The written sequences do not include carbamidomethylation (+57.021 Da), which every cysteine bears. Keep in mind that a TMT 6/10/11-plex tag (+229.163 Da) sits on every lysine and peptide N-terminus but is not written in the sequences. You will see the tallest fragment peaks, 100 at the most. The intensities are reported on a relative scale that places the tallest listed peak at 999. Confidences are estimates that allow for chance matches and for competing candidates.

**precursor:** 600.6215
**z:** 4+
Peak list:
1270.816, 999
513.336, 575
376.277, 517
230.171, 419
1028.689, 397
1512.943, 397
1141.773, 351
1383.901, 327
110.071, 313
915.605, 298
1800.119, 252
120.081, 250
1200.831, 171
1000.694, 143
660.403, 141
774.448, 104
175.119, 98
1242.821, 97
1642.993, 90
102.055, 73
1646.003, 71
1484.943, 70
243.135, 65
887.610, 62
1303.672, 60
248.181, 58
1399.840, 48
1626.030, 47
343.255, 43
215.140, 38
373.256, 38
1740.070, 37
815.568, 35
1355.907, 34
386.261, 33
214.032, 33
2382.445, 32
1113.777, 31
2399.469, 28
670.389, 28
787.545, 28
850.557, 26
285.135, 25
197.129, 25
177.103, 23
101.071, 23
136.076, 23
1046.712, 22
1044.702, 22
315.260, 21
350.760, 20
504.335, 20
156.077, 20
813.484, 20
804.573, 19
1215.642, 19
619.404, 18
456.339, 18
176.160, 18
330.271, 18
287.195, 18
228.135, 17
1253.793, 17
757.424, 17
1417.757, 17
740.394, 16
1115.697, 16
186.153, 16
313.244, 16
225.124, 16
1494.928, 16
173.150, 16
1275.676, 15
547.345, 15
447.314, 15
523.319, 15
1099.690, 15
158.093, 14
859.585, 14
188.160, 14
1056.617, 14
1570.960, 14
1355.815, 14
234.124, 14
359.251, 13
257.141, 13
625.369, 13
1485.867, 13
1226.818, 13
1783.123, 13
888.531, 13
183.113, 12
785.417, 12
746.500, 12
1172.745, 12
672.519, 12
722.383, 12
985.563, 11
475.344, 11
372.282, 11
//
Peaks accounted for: 101.07 is immonium Q; 102.06 is immonium E; 110.07 is immonium H; 120.08 is immonium F; 215.14 is LE-28 internal; 225.12 is LE-18 internal; 228.14 is LN internal; 230.17 is cleaved tag; 243.14 is LE internal; 257.14 is FH-28 internal; 285.14 is FH internal; 315.26 is a1; 343.26 is b1; 350.76 is b2^2+; 359.25 is y1-17; 376.28 is y1; 513.34 is y2; 660.40 is y3; 672.52 is a2; 757.42 is y4-17; 774.45 is y4; 787.55 is b3; 887.61 is a4; 915.61 is b4; 1000.69 is a5; 1028.69 is b5; 1113.78 is a6; 1141.77 is b6; 1242.82 is a7; 1253.79 is b7-17; 1270.82 is b7; 1355.91 is a8; 1383.90 is b8; 1484.94 is a9; 1494.93 is b9-18; 1512.94 is b9; 1626.03 is b10; 1740.07 is b11; 2399.47 is precursor
Candidates, best first: {"LKSQILELELNFHK": 0.99}
Elemental formula: C103[13C]12H190N23[15N]3O28
Mass error: +0.5 ppm
Matched intensity: 77%
Cleavages seen: 13 of 13
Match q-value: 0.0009
Order not shown by the fragments: none

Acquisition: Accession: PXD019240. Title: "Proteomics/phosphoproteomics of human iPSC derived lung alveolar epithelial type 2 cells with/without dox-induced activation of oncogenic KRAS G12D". Sample from Homo sapiens. Conditions of this sample: strain: iPSC line with NKX2-1 GFP and SFTPC tdTomato reporters; material: iPSC-derived alveolar epithelial type 2 cells; genotype: doxycycline-inducible KRAS G12D in AAVS1; extract: whole proteome; tmt mix: doxycycline vs vehicle. Digestion of the proteins employed trypsin. The measurements were made on Q Exactive HF-X. Fragment peaks have been charge-reduced to 1+ wherever their charge could be determined.